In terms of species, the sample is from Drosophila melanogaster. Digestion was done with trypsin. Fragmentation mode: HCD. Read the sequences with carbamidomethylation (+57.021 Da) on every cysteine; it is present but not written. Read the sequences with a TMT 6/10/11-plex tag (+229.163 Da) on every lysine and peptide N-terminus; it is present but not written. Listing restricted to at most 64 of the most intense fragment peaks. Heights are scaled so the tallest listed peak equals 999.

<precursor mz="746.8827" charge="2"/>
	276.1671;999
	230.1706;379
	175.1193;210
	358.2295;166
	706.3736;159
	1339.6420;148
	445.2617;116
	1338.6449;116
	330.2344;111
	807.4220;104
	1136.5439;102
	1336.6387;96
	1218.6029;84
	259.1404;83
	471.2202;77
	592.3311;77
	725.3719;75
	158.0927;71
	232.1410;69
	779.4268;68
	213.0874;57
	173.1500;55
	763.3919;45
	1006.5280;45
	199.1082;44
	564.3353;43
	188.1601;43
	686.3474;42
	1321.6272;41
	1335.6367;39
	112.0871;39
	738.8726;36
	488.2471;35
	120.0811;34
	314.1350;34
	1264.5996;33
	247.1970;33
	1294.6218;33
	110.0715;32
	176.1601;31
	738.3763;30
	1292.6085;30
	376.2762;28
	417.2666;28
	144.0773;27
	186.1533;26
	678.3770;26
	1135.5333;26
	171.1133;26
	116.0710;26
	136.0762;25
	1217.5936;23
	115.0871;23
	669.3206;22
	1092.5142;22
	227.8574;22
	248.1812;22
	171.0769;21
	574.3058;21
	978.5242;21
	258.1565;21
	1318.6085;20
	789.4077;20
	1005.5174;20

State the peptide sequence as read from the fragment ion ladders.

Neutral precursor mass: 1491.751 Da, from m/z 746.8827 at charge 2+.

y ladder from the C-terminus, baseline water + proton = 19.018:
y1 175.1193: +156.1015 = R
y2 276.1671: +101.0478 = T
y4 488.2471: +212.0800 = maybe D + P; order not shown
y6 686.3474: +198.1003 = maybe P + T; order not shown
y? 1135.5333: +449.1859 = an unassigned stretch
Taking the last y ion from MH+ leaves 357.22 = Q with the terminal +229.16

Reading from the N-terminal end, the b series starts at a proton (1.007):
b1 358.2295: +357.2222 = Q with the terminal +229.16
b2 445.2617: +87.0322 = S
b3 592.3311: +147.0694 = F
b4 706.3736: +114.0425 = N
b5 807.4220: +101.0484 = T
b7 1005.5174: +198.0954 = maybe P + T; order not shown
b9 1217.5936: +212.0762 = maybe D + P; order not shown
Going from the last b ion to the whole peptide (MH+ minus water): 257.15 = maybe R + T; order not shown

Together the steps give QSFNT<198.0954><212.0762>TR, with each open stretch written as its mass.

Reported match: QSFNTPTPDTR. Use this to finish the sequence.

PT weighs 198.100, for the gap of 198.0954.
PD weighs 212.080, for the gap of 212.0762.
The peptide's calculated mass is 1491.752 Da.

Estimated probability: 99%
Labelled peaks:
112.0871,immonium R-NH3
120.0811,immonium F
158.0927,y1-NH3
171.1133,int. TP-CO
175.1193,y1
199.1082,int. TP
213.0874,int. PD
230.1706,whole tag
258.1565,y2-H2O
259.1404,y2-NH3
276.1671,y2
314.1350,int. TPD
330.2344,a1
358.2295,b1
417.2666,a2
445.2617,b2
471.2202,y4-NH3
488.2471,y4
564.3353,a3
592.3311,b3
669.3206,y6-NH3
678.3770,a4
686.3474,y6
706.3736,b4
738.3763,precursor-NH3++
738.8726,precursor-NH3++ isotope
779.4268,a5
789.4077,b5-H2O
807.4220,b5
1005.5174,b7
1135.5333,y10
1217.5936,b9